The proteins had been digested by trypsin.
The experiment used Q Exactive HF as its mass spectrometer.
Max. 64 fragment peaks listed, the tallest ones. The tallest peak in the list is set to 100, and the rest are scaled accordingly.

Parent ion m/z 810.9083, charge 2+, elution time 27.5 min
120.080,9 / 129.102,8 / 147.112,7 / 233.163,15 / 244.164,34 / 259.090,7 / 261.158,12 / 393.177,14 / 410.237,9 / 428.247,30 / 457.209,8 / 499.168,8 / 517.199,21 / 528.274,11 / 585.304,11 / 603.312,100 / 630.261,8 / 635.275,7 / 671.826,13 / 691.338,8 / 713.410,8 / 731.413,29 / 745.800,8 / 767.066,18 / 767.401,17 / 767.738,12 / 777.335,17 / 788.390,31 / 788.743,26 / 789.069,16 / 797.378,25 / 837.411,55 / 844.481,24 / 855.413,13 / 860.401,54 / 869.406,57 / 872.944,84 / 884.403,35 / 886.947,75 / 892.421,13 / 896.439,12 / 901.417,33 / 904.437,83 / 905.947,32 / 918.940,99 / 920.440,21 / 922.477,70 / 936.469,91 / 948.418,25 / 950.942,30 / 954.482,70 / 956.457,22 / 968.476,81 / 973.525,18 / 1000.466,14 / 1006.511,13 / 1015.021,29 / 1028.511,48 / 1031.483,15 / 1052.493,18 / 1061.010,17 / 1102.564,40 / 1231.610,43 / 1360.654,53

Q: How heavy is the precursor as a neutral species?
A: 1619.802 Da, from (m/z − 1.00728) × 2.

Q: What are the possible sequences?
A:
- IFEEEEIKPIMDK | 0.99

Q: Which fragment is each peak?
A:
y1+: 147.112
y3+: 393.177
y5+: 603.312
y6+: 731.413
y7+: 844.481
y8+: 973.525
y9+: 1102.564
y10+: 1231.610
y11+: 1360.654
b2+: 261.158
b6+: 777.335
y1-H2O+: 129.102
y5-H2O+: 585.304
b5-H2O+: 630.261
b11-NH3++: 671.826
a2+: 233.163
int. PIMD: 457.209
Imm-F: 120.080

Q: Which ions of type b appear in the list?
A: b2 and b6.

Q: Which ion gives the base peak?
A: mz=603.312; ion=y5+; description=the last 5 residues (PIMDK), charge 1+

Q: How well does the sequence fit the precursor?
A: The deviation from the calculated m/z of 810.9131 is -5.9 ppm.

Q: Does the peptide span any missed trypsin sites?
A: Count: 0.